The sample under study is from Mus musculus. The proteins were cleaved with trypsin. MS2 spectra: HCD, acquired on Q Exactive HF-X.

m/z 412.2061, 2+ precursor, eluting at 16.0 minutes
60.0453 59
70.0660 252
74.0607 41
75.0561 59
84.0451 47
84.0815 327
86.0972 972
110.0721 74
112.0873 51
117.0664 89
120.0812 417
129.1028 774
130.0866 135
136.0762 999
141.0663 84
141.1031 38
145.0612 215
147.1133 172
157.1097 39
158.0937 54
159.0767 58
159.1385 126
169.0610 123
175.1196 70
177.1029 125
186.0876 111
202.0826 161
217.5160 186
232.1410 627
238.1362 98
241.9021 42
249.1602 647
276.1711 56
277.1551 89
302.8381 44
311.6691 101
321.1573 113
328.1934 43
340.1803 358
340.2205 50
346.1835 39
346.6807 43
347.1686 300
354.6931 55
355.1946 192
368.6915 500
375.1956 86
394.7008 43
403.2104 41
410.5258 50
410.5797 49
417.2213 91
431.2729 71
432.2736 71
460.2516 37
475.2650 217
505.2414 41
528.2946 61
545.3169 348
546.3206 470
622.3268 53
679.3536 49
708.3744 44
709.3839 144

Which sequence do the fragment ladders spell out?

The precursor, m/z 412.2061 with charge state 2+, has neutral mass 822.398 Da.

We read the y series from the C-terminus, starting from water plus a proton (19.018):
y1 175.1196: +156.1018 = R
y2 232.1410: +57.0214 = G
y3 347.1686: +115.0276 = D
y4 475.2650: +128.0964 = K
y5 622.3268: +147.0618 = F
y6 679.3536: +57.0268 = G
Step from the final y ion to the whole peptide (MH+): 144.05 = tentatively G + S, order unknown

b ladder, starting at 1.007 for a proton, read from the N-terminus:
b2 145.0612: +144.0539 = tentatively G + S, order unknown
b3 202.0826: +57.0214 = G

That gives [144.0539 Da]GFKDGR; these steps do not settle the rest.

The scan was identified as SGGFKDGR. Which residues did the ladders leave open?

144.0539 Da is SG, whose residues add up to 144.053.
Total: 822.398 Da calculated, 822.398 Da from the precursor.

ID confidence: 99%
Labelled peaks: a1 60.05; imm K-NH3 84.08; imm R-NH3 112.09; a2 117.07; imm F 120.08; b2 145.06; y1-H2O 157.11; y1-NH3 158.09; y1 175.12; b3 202.08; y2 232.14; y4 2+ 238.14; y5 2+ 311.67; y6 2+ 340.18; y3 347.17; y7 2+ 368.69; y4 475.27; y5 622.33; y6 679.35